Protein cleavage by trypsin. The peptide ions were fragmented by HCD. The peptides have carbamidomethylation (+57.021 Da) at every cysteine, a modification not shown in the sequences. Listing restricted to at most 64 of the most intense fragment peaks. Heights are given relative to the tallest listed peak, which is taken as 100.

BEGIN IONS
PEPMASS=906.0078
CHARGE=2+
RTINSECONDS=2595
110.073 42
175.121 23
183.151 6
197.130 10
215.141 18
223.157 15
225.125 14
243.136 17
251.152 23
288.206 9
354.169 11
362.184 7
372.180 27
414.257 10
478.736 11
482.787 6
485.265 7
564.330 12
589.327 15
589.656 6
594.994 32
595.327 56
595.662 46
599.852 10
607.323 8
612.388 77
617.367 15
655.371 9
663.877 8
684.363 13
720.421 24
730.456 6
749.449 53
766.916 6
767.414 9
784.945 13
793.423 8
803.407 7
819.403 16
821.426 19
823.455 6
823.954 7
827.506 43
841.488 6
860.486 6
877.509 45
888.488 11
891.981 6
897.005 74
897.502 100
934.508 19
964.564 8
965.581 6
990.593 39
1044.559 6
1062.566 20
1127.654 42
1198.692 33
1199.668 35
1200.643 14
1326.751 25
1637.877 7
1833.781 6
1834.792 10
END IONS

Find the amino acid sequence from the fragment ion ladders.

Precursor m/z = 906.0078, charge = 2+, neutral mass = 1810.001 Da.

y series, read from the C-terminus, beginning at water plus a proton (19.018):
y1 175.121: +156.103 = R
y2 288.206: +113.085 = L/I
y(n) 612.388: +324.182 = a gap, left open
y(n) 749.449: +137.061 = H
y(n) 877.509: +128.060 = Q
y(n) 990.593: +113.084 = L/I
y(n) 1127.654: +137.061 = H
y(n) 1198.692: +71.038 = A
y(n) 1326.751: +128.059 = Q
From the end of the y ladder to the whole peptide (MH+): 484.26 = a gap, left open

b series, reading in from the N-terminus, initial value a proton (1.007):
b2 243.136: +242.129 = maybe E + L/I, or K + N; order not shown
b3 372.180: +129.044 = E
b4 485.265: +113.085 = L/I
b6 684.363: +199.098 = maybe A + Q; order not shown
b7 821.426: +137.063 = H
b8 934.508: +113.082 = L/I
b9 1062.566: +128.058 = Q

These steps get as far as [gap 242.129]ELQAHLQH[gap 324.182]LR, leaving the gaps open. L is written for L/I.

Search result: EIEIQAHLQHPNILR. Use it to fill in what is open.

Gap 242.129 -> EI (242.127)
Gap 324.182 -> PNI (324.180)
The peptide's calculated mass is 1809.985 Da.

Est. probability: 0.99
What each peak is:
H immonium	110.073
y1	175.121
a2	215.141
HL-CO internal	223.157
b2-H2O	225.125
b2	243.136
HL internal	251.152
y2	288.206
b3-H2O	354.169
b3	372.180
b4	485.265
y9++	564.330
y10++	599.852
y5	612.388
y11-NH3++	655.371
y11++	663.877
b6	684.363
y12++	720.421
y6	749.449
y13++	784.945
a7	793.423
b7-H2O	803.407
b7	821.426
y14++	841.488
y7-NH3	860.486
y7	877.509
parent-H2O++	897.005
parent-NH3++	897.502
b8	934.508
y8	990.593
b9-H2O	1044.559
b9	1062.566
y9	1127.654
y10	1198.692
y11	1326.751